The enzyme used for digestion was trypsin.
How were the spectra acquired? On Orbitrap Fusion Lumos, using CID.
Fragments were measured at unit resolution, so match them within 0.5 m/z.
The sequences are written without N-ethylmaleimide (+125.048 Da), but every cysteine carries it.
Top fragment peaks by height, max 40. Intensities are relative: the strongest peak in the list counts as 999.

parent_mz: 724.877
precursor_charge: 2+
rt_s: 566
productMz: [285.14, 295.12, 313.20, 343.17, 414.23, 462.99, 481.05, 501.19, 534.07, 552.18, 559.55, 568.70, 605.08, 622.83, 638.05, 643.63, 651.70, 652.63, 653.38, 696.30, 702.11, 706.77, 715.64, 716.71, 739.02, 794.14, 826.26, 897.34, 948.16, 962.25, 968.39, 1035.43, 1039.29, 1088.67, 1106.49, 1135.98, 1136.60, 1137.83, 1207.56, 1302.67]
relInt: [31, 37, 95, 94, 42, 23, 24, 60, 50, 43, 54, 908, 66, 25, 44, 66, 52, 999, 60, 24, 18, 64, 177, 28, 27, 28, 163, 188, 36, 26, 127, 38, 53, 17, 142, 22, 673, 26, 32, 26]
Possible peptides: {"GSPAPAAASTHSAPVK": "99%"}
PTMs: none; Elemental formula: C62H101N19O21; Monoisotopic mass: 1447.7419 Da; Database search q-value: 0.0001
Fragment assignments:
y3 343.17
y4 414.23
y5 501.19
y8 826.26
y9 897.34
y10 968.39
y11 1039.29
y12 1136.60
y12++ 568.70
y13 1207.56
y14++ 652.63
y15++ 696.30
b4 313.20
b6 481.05
b7 552.18
b11 948.16
b12 1035.43
b13 1106.49
b15 1302.67
b4-H2O 295.12
b6-H2O 462.99
b7-H2O 534.07
b8-H2O 605.08
a4 285.14
parent-H2O++ 715.64